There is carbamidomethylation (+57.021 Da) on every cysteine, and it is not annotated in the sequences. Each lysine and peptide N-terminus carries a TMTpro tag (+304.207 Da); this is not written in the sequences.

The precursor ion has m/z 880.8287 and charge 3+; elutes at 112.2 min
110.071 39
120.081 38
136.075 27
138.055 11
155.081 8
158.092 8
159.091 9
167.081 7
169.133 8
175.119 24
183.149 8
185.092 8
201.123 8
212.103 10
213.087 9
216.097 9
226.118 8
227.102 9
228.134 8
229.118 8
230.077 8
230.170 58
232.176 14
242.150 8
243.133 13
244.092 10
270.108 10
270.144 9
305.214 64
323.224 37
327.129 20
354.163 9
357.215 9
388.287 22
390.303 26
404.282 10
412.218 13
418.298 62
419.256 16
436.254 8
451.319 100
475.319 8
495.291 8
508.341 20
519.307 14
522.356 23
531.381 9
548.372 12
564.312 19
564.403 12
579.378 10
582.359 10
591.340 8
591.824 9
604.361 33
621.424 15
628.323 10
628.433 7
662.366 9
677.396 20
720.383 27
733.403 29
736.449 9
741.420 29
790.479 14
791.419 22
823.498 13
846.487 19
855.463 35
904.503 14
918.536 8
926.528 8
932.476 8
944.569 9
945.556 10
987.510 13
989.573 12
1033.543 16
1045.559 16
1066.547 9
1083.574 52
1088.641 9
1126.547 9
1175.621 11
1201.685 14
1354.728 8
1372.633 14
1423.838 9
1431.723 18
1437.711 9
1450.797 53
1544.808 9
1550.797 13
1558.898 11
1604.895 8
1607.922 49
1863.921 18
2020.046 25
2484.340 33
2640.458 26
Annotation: -
Peptide: unknown
Precursor neutral mass: 2639.464 Da

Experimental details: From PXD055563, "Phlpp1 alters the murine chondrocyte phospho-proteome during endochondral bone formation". The sample under study is from Mus musculus. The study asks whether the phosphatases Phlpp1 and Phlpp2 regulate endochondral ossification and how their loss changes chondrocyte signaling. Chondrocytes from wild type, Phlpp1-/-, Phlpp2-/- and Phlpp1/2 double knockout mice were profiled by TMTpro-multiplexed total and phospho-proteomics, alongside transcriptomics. The sample: material: chondrocytes; extract: total protein (unenriched); fraction: 01. The proteins had been digested by trypsin. The mass spectrometer used for acquisition was Orbitrap Fusion Lumos.